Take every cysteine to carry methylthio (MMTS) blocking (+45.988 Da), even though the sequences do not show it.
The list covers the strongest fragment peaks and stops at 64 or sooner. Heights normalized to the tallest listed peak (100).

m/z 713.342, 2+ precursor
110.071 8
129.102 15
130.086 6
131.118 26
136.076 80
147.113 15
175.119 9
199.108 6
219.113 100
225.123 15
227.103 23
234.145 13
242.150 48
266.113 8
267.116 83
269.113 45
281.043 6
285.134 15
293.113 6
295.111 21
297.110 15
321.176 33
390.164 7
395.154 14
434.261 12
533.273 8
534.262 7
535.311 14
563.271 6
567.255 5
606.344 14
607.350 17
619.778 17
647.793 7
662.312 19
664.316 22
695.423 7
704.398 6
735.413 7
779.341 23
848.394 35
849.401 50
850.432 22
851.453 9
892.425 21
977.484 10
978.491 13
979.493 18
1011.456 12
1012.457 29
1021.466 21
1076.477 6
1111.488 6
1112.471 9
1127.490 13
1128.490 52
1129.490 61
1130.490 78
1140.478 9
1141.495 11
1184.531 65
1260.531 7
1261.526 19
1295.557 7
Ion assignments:
mz,ion
147.11,y1 +K
563.27,y5
664.32,y6 +T
779.34,y7 +D
892.43,y8 +I
1021.47,y9 +E
1184.53,y10 +Y
242.15,b2 +LQ
129.10,y1-H2O
130.09,y1-NH3
1295.56,y11-NH3
647.79,y11-H2O²⁺
225.12,b2-NH3
136.08,imm Y
Possible sequences:
1. LQYEIDTGEETK | very high, 99%
Modified residues: none | Molecular formula: C61H96N14O25 | Calculated monoisotopic mass: 1424.6671 Da | Explained intensity: 25% | Cleavages seen: 7 of 11 | Protein: Heat shock 70 kDa protein 14 (Hspa14, Q6AYB4) | Position in protein: 98-109 | Taxon: Rattus norvegicus | Measured neutral mass: 1424.669 Da | Order not fixed by the main ion series: L1-Q2, G8-T11

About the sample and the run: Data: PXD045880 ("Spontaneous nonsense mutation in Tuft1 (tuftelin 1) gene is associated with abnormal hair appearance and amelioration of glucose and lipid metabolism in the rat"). Derived from Rattus norvegicus. The sample: strain: BXH6 recombinant inbred; material: liver; genotype: Tuft1 nonsense mutant. Protease for the digest: trypsin. Measured on Orbitrap Exploris 480 (HCD).